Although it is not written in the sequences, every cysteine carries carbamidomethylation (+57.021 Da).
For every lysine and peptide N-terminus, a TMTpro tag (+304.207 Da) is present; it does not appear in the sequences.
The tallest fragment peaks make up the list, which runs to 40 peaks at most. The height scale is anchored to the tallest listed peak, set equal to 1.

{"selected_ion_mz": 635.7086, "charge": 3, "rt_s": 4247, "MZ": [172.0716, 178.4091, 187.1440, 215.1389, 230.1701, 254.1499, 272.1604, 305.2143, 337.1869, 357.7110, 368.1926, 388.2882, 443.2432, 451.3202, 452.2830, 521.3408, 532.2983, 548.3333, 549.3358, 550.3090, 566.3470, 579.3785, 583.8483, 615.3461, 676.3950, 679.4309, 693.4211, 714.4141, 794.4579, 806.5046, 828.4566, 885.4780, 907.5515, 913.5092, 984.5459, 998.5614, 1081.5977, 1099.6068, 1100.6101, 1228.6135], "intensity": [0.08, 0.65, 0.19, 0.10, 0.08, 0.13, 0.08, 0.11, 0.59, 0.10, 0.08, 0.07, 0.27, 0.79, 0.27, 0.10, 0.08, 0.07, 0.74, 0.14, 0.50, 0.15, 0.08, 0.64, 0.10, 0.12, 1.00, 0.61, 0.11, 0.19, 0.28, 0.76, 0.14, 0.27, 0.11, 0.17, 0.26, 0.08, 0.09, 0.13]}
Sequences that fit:
#1 FYVNGLTLGGQK [firm]
Modified residues: only the fixed ones
Mass error: +1.2 ppm
Matched intensity: 59%
Bonds covered: 10 of 11
Species: Homo sapiens
Annotated peaks:
693.42	y4
451.32	y1
885.48	b5
615.35	b2
714.41	b3
828.46	b4
452.28	b1
1081.60	b7-H2O
806.50	y5
187.14	int(LT-CO)
998.56	b6
579.38	y2
907.55	y6
254.15	int(GLT-H2O)
305.21	cleaved tag
215.14	int(LT)
676.40	y4-NH3
1100.61	b7 isotope
1099.61	b7
272.16	int(GLT)
172.07	int(NG)

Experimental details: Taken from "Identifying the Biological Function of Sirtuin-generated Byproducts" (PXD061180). Organism of origin: Homo sapiens. The sample: strain: HCT116; material: cell lysate; extract: soluble fraction after 48-58 °C heat gradient; multiplexed treatments: water control, O-acetyl-ADP-ribose, ADP-ribose, nicotinamide, NAD, AMP (1 mM each). The sample was digested using trypsin. The mass spectrometer used was Orbitrap Fusion Lumos, with HCD as the fragmentation method.